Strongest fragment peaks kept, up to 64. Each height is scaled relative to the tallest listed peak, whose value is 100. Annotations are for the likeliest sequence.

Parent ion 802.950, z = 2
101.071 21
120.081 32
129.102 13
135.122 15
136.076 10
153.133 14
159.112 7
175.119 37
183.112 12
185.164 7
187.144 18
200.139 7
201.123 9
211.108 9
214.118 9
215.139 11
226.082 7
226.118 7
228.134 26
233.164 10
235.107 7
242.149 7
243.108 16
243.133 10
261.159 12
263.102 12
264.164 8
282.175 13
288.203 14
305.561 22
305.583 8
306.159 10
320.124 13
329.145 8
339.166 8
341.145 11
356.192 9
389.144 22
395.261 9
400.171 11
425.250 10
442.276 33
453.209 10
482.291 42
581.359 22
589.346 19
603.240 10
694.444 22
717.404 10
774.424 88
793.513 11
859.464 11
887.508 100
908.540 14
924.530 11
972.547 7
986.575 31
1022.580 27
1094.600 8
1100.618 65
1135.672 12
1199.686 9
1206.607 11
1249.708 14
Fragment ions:
- imm(Q), 101.071
- y1-H2O, 135.122
- y1, 153.133
- a2, 200.139
- b2-NH3, 211.108
- b2, 228.134
- y2-H2O, 264.164
- y2, 282.175
- internal-NDV, 329.145
- b3-NH3, 339.166
- b3, 356.192
- y3, 395.261
- b4-NH3, 453.209
- y4, 482.291
- y5, 581.359
- y6, 694.444
- y7, 793.513
- y8, 908.540
- y9, 1022.580
- y10, 1135.672
- y11, 1249.708
Possible sequences:
* LNQNLNDVLVSLEK(+6) (0.99)
PTMs: a heavy SILAC label on K14 | Matched intensity: 29% | Cleavages seen: 12 of 13 | Taxon: Mus musculus | Residues whose order the peaks leave open: L1-N2

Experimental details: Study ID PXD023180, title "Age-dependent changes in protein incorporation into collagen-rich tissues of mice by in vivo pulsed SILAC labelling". Origin (species): Mus musculus. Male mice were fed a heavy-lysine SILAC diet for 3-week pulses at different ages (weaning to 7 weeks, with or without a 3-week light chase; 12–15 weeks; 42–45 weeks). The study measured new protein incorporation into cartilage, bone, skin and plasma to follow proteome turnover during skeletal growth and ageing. Conditions of this sample: treatment: pulsed SILAC heavy lysine diet. The proteins underwent trypsin digestion. MS/MS fragmentation: HCD.